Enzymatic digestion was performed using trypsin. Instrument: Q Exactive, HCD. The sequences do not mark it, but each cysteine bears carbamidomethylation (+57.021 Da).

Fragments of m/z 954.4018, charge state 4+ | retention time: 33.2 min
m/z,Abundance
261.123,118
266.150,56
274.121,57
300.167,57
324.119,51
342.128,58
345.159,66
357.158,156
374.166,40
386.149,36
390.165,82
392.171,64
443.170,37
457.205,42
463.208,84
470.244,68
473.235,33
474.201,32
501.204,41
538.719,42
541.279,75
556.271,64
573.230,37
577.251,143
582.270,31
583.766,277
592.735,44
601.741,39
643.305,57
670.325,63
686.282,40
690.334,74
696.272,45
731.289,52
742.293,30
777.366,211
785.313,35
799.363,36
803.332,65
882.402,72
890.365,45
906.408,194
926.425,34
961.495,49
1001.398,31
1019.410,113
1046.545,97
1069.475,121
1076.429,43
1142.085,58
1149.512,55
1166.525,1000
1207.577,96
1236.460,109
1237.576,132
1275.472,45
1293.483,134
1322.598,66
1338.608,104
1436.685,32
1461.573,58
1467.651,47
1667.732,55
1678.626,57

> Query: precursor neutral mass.
That works out to 3813.578 Da: (m/z − 1.00728) × 4.

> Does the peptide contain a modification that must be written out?
No, there is none to report.

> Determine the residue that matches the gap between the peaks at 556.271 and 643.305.
gap=87.034; residue=serine (S); residue mass=87.032

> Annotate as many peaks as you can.
261.12 internal-PY; 274.12 internal-CL; 345.16 internal-CLA; 357.16 internal-CPV; 386.15 internal-CGPA; 390.17 internal-PYE; 392.17 y3; 457.21 internal-PGSSQ; 463.21 y4; 470.24 internal-PVCL; 474.20 internal-CLAE; 541.28 internal-PVCLA; 556.27 b6; 577.25 y5; 582.27 internal-PAGCPV; 583.77 y10²⁺; 643.31 b7; 670.33 internal-PVCLAE; 690.33 y6; 777.37 y7; 803.33 b8; 882.40 y16-NH3²⁺; 890.37 b9; 906.41 y8; 1001.40 b10-H2O; 1019.41 b10; 1069.48 y9; 1076.43 b11; 1166.53 y10; 1236.46 b12; 1275.47 b13-H2O; 1293.48 b13; 1338.61 y12; 1461.57 b15; 1467.65 y13; 1667.73 y15; 1678.63 b17

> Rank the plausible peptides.
VPGSSQSCSEGCGPAGCPVCLAEETAPYESLNACGR
Probability correct: 0.99

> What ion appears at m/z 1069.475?
Ion: y9. m/z: 1069.475. Corresponds to the last 9 residues (YESLNACGR), charge 1+.

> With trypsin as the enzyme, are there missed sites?
No.

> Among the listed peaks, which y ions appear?
y3, y4, y5, y6, y7, y8, y9, y10, y12, y13 and y15.